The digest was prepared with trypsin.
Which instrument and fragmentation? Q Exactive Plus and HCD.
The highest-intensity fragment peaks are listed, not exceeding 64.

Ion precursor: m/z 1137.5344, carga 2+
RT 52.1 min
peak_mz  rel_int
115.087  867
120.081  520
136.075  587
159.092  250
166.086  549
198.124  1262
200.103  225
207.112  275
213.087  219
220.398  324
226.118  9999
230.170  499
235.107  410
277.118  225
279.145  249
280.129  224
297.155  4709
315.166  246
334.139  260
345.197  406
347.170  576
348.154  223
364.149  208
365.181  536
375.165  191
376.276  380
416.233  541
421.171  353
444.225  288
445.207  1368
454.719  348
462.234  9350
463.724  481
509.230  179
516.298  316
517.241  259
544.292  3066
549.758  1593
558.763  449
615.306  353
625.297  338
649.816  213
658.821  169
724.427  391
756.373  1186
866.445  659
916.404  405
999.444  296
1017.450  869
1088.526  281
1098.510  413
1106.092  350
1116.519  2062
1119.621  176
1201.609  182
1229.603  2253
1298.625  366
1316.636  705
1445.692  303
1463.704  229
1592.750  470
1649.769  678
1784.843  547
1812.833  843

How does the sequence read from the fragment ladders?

The precursor is at m/z 1137.5344, its charge is 2+, and its neutral mass is 2273.054 Da.

y series, read from the C-terminus, starting from water plus a proton (19.018):
y1 166.086: +147.068 = F
y3 365.181: +199.095 = a mass that would fit A + Q
y4 462.234: +97.053 = P
y5 625.297: +163.063 = Y
Gap between the last y ion and the whole peptide (MH+): 1648.76 = a gap, left open

Starting from a proton (1.007), the b series reads from the N-terminus:
b1 345.197: +344.190 = D with the terminal +229.16
b2 416.233: +71.036 = A
b3 544.292: +128.059 = Q
b5 756.373: +212.081 = a mass that would fit D + P
b6 916.404: +160.031 = C(+57.02)
b7 1017.450: +101.046 = T
b8 1116.519: +99.069 = V
b9 1229.603: +113.084 = L/I
b10 1316.636: +87.033 = S
b11 1463.704: +147.068 = F
b12 1592.750: +129.046 = E
b13 1649.769: +57.019 = G
b14 1812.833: +163.064 = Y

Combined: [+229.1629]-DAQ<gap 212.081>C[+57.0215]TVLSFEGYP<gap 199.095>F. These steps give only the mass of each gap. Leu and Ile weigh the same, so both are written L.

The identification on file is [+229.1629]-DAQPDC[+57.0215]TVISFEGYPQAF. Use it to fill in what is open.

PD accounts for the 212.081 gap (calc. 212.080).
QA accounts for the 199.095 gap (calc. 199.096).
Its calculated mass is 2273.051 Da, and the precursor gives 2273.054.

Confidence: 99%
Fragment assignments: 120.081 -> imm. F; 136.075 -> imm. Y; 166.086 -> y1; 198.124 -> internal QP-CO; 200.103 -> internal AQ; 207.112 -> internal SF-CO; 213.087 -> internal PD; 226.118 -> internal QP; 230.170 -> tag ion; 235.107 -> internal SF; 277.118 -> internal FE; 297.155 -> internal AQP; 334.139 -> internal FEG; 345.197 -> b1; 347.170 -> y3-H2O; 348.154 -> y3-NH3; 364.149 -> internal SFE; 365.181 -> y3; 416.233 -> b2; 421.171 -> internal SFEG; 444.225 -> y4-H2O; 445.207 -> y4-NH3; 462.234 -> y4; 516.298 -> a3; 544.292 -> b3; 625.297 -> y5; 756.373 -> b5; 916.404 -> b6; 999.444 -> b7-H2O; 1017.450 -> b7; 1088.526 -> a8; 1098.510 -> b8-H2O; 1116.519 -> b8; 1201.609 -> a9; 1229.603 -> b9; 1298.625 -> b10-H2O; 1316.636 -> b10; 1445.692 -> b11-H2O; 1463.704 -> b11; 1592.750 -> b12; 1649.769 -> b13; 1784.843 -> a14; 1812.833 -> b14